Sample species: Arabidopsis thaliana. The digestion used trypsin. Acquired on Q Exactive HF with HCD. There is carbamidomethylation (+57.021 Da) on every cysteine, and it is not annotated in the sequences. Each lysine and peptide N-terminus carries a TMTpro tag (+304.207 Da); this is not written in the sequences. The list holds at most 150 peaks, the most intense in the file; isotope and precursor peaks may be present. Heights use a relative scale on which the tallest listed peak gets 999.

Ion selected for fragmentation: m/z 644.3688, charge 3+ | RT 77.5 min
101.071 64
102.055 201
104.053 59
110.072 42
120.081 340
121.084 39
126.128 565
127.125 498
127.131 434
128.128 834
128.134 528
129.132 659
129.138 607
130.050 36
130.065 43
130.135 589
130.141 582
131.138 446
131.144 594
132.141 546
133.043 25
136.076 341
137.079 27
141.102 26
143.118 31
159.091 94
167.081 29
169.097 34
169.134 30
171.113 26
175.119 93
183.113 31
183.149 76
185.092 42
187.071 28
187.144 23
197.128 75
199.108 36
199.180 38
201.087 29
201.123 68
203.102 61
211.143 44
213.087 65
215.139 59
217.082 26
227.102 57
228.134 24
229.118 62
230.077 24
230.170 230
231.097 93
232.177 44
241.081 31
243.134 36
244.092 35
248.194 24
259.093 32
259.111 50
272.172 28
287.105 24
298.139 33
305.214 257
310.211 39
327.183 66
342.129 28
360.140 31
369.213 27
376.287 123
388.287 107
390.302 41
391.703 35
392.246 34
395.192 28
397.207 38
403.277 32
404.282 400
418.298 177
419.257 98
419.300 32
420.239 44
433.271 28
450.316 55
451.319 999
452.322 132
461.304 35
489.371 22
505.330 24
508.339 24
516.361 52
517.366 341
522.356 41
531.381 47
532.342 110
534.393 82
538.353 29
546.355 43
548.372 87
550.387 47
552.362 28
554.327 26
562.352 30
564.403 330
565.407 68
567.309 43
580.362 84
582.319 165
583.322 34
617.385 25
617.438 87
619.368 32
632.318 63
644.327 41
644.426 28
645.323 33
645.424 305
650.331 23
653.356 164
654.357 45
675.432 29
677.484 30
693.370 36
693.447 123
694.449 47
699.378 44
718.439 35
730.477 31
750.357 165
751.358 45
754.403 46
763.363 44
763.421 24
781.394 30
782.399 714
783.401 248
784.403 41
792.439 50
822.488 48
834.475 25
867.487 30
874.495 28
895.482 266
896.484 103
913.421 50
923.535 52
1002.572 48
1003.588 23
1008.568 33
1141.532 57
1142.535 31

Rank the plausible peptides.
NYAELLTEELK 0.99

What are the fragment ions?
| m/z | ion |
|---|---|
| 102.055 | E immonium |
| 126.128 | reporter ion |
| 127.125 | reporter ion |
| 127.131 | reporter ion |
| 128.128 | reporter ion |
| 128.134 | reporter ion |
| 129.132 | reporter ion |
| 129.138 | reporter ion |
| 130.135 | reporter ion |
| 130.141 | reporter ion |
| 131.138 | reporter ion |
| 131.144 | reporter ion |
| 132.141 | reporter ion |
| 136.076 | Y immonium |
| 137.079 | Y immonium iso1 |
| 305.214 | cleaved tag |
| 342.129 | TEE-H2O internal |
| 360.140 | TEE internal |
| 419.257 | b1 |
| 451.319 | y1 |
| 452.322 | y1 iso1 |
| 554.327 | a2 |
| 564.403 | y2 |
| 565.407 | y2 iso1 |
| 582.319 | b2 |
| 583.322 | b2 iso1 |
| 653.356 | b3 |
| 654.357 | b3 iso1 |
| 675.432 | y3-H2O |
| 693.447 | y3 |
| 694.449 | y3 iso1 |
| 754.403 | a4 |
| 782.399 | b4 |
| 783.401 | b4 iso1 |
| 784.403 | b4 iso2 |
| 822.488 | y4 |
| 867.487 | a5 |
| 895.482 | b5 |
| 896.484 | b5 iso1 |
| 923.535 | y5 |
| 1008.568 | b6 |

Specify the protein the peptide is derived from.
Uncharacterized protein (AN1_LOCUS9683, A0A654EY68), residues 144 to 154; it is shared, with other genes numbering 7.

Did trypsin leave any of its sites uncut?
None were missed.

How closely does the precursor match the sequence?
Calc. m/z 644.3709, error -3.2 ppm.

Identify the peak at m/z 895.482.
That peak, m/z 895.482, is b5: the first 5 residues (NYAEL), charge 1+.